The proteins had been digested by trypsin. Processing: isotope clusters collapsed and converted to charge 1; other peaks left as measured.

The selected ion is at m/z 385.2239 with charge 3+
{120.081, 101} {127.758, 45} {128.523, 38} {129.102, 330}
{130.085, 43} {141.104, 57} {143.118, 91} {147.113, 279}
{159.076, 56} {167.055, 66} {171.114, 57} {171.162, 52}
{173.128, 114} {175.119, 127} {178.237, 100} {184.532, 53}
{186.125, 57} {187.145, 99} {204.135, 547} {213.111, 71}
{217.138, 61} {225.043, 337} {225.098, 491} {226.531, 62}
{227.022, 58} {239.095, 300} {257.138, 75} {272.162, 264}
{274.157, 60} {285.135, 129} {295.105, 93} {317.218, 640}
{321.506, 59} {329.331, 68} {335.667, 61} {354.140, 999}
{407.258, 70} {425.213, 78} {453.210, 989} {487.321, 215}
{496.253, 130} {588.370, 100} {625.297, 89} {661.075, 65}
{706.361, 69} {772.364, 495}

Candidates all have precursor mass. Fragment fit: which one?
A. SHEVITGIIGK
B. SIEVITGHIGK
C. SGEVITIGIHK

A, which is SHEVITGIIGK. Match counts for b and y ions: 8 for A, 3 for B and 1 for C.

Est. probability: 0.99
Peak labels: 354.14 (b3); 453.21 (b4); 317.22 (y3); 204.14 (y2); 225.10 (b2); 129.10 (y1-18); 147.11 (y1); 272.16 (internal ITG); 487.32 (y5); 588.37 (y6); 143.12 (internal GI-28); 425.21 (a4); 186.13 (y2-18); 171.11 (internal GI); 159.08 (internal TG); 130.09 (y1-17)